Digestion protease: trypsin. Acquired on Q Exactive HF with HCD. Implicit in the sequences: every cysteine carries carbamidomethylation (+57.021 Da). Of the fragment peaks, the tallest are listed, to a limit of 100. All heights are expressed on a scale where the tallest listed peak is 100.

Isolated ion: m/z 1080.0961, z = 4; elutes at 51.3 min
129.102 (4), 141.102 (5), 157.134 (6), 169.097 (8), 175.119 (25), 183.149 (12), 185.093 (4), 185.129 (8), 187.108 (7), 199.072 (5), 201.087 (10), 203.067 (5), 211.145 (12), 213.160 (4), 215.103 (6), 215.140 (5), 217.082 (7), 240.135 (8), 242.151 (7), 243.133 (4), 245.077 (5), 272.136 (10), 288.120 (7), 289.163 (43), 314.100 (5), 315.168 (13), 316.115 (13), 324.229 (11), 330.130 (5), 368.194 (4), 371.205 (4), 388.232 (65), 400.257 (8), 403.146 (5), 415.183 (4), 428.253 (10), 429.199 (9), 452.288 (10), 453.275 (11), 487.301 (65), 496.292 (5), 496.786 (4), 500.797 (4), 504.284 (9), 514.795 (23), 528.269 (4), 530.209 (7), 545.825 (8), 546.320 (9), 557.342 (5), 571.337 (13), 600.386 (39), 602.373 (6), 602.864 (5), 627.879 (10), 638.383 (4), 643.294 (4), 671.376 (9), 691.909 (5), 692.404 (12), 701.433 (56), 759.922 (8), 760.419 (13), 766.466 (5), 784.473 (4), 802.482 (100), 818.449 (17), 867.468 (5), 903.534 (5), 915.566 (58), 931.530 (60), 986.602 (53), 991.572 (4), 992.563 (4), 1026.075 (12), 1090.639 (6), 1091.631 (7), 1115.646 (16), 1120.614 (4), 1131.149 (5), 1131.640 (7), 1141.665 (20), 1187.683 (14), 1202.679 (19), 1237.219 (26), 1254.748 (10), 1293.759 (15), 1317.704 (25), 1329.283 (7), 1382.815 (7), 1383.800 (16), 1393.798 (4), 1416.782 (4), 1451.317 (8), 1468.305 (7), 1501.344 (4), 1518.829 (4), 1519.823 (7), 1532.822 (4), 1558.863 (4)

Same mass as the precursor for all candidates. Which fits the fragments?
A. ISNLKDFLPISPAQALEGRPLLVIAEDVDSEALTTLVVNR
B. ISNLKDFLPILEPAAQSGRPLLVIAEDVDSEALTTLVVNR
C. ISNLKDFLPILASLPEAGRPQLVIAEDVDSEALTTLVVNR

Selected: B, ISNLKDFLPILEPAAQSGRPLLVIAEDVDSEALTTLVVNR. Matched b and y ions per candidate: 29 for A, 33 for B and 30 for C.

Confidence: 99%
Identified fragments: {"y(7)": 802.482, "y(4)": 487.301, "y(3)": 388.232, "b(8)": 931.530, "y(8)": 915.566, "y(6)": 701.433, "y(9)": 986.602, "y(2)": 289.163, "y(5)": 600.386, "b(23)^2": 1237.219, "y(1)": 175.119, "y(12)": 1317.704, "b(9)^2": 514.795, "b(10)": 1141.665, "y(11)": 1202.679, "b(7)": 818.449, "y(10)": 1115.646, "b(12)": 1383.800, "b(24)^2": 1293.759, "b(22)^2": 1187.683, "b(10)^2": 571.337, "int AED": 316.115, "b(3)": 315.168, "int LP": 211.145, "int LP-CO": 183.149, "b(19)^2": 1026.075, "b(12)^2": 692.404, "int PILE": 453.275, "int LPI": 324.229, "b(11)": 1254.748, "b(11)^2": 627.879, "y(2)-NH3": 272.136, "b(4)": 428.253, "int AE": 201.087, "int IAED": 429.199, "b(6)": 671.376, "int LKDF": 504.284, "int PA": 169.097, "int IA": 185.129, "b(27)^2": 1451.317, "a(4)": 400.257, "int PAA": 240.135, "int SEA": 288.120, "int DV-CO": 187.108, "b(25)^2": 1329.283, "int SE": 217.082, "int DV": 215.103, "int IA-CO": 157.134, "int DS": 203.067, "int DSEA": 403.146, "int ED": 245.077, "int LT": 215.140, "a(8)": 903.534, "int PA-CO": 141.102, "b(21)^2": 1131.149, "int SE-H2O": 199.072, "int DVD": 330.130, "y(3)-NH3": 371.205, "int LV": 213.160, "int LE": 243.133, "int PAAQ": 368.194, "int AEDV": 415.183, "y(13)": 1416.782, "y(7)-H2O": 784.473, "b(26)^2": 1393.798}